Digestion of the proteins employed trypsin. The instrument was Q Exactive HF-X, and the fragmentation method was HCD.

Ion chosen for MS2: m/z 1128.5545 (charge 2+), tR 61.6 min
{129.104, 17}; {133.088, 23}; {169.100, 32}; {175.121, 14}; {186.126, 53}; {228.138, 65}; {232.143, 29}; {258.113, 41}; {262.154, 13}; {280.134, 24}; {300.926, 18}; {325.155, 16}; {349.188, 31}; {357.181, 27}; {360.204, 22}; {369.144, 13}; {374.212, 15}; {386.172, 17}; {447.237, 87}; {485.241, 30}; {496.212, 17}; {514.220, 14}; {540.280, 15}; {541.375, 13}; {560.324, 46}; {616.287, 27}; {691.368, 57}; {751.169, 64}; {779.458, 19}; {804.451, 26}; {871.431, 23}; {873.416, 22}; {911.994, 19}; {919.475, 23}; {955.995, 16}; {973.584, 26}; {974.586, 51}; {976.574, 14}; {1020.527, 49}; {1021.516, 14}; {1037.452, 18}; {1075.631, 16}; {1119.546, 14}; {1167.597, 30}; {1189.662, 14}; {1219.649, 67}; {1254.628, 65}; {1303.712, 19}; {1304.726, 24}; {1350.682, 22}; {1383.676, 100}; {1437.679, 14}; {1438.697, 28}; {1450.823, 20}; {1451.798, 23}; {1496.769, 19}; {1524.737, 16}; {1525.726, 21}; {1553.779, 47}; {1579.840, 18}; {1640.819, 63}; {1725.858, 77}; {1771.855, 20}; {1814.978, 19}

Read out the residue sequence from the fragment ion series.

The precursor m/z of 1128.5545 at charge 2+ translates to a neutral mass of 2255.094 Da.

Here is the y series, read from the C-terminus and starting from water plus a proton (19.018):
y1 175.121: +156.103 = R
y2 232.143: +57.022 = G
y3 360.204: +128.061 = Q
y4 447.237: +87.033 = S
y5 560.324: +113.087 = L/I
y6 691.368: +131.044 = M
y7 804.451: +113.083 = L/I
y8 919.475: +115.024 = D
y9 1020.527: +101.052 = T
y10 1167.597: +147.070 = F
y11 1254.628: +87.031 = S
y12 1383.676: +129.048 = E
y13 1496.769: +113.093 = L/I
y14 1553.779: +57.010 = G
y15 1640.819: +87.040 = S
y16 1771.855: +131.036 = M
MH+ minus the last y ion: 484.25 = residues left unassigned

b series, N-terminal residue first, counted from a proton (1.007):
b2 228.138: +227.131 = maybe A + R, or L/I + N, or Q + V; order not shown
b3 357.181: +129.043 = E
b4 485.241: +128.060 = Q
b5 616.287: +131.046 = M
b 873.416: +257.129 = maybe A + W, or E + K, or R + T; order not shown

That gives <gap 227.131>EQMSGLESFTDLMLSQGR; these steps do not settle the rest. L stands for leucine or isoleucine, which have the same mass.

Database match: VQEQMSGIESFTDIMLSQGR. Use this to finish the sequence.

VQ accounts for the 227.131 gap (calc. 227.127).
Its calculated mass is 2255.056 Da, and the precursor gives 2255.094.

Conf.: 0.99
Assigned peaks: [(175.121, "y(1)"), (228.138, "b(2)"), (232.143, "y(2)"), (258.113, "internal QE"), (357.181, "b(3)"), (360.204, "y(3)"), (386.172, "internal QEQ"), (447.237, "y(4)"), (485.241, "b(4)"), (560.324, "y(5)"), (616.287, "b(5)"), (691.368, "y(6)"), (804.451, "y(7)"), (873.416, "b(8)"), (919.475, "y(8)"), (1020.527, "y(9)"), (1119.546, "parent-H2O²⁺"), (1167.597, "y(10)"), (1254.628, "y(11)"), (1383.676, "y(12)"), (1496.769, "y(13)"), (1553.779, "y(14)"), (1640.819, "y(15)"), (1771.855, "y(16)")]